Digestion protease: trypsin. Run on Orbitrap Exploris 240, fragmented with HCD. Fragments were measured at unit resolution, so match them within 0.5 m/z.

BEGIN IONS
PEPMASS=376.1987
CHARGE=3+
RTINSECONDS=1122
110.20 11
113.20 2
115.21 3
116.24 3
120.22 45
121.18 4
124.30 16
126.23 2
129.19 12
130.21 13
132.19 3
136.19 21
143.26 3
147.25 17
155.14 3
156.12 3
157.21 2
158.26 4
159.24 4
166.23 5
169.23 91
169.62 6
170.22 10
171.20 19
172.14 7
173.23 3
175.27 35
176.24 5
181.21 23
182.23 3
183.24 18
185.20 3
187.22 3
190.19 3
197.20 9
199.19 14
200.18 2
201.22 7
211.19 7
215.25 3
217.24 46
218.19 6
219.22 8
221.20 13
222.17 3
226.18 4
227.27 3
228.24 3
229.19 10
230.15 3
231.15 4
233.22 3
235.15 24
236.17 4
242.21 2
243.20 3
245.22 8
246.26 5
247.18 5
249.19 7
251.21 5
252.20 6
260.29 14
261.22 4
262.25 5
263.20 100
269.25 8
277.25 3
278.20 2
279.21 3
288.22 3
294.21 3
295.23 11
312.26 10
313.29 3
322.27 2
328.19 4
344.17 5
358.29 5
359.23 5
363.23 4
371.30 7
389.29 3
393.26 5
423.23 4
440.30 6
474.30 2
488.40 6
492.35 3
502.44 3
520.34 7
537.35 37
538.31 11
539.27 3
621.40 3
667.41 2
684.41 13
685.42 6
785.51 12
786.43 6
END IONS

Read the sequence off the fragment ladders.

The precursor's neutral mass is 1125.574 Da, given m/z 376.1987 and charge 3+.

We read the y series from the C-terminus, starting from water plus a proton (19.018):
y1 175.27: +156.25 = R
y2 312.26: +136.99 = H
y3 440.30: +128.04 = K/Q
y4 537.35: +97.05 = P
y5 684.41: +147.06 = F
y6 785.51: +101.10 = T
Remaining mass between the last y ion and MH+: 341.07 = residues not identified by this step

These steps get as far as <gap 341.07>TFP(K/Q)HR, leaving the gaps open.

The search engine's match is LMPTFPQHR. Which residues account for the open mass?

- LMP: calculated 341.177, observed 341.07
Calculated mass 1125.575 Da; observed 1125.574 Da.

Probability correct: 0.99
Fragment annotation:
a2	217.24
F immonium	120.22
y4	537.35
y1	175.27
y5	684.41
y6	785.51
H immonium	110.20
y2-NH3 or y7³⁺	295.23
y4 M+1	538.31
y2	312.26
y5³⁺	229.19
b2	245.22
y6 M+1	786.43
y3	440.30
y5 M+1	685.42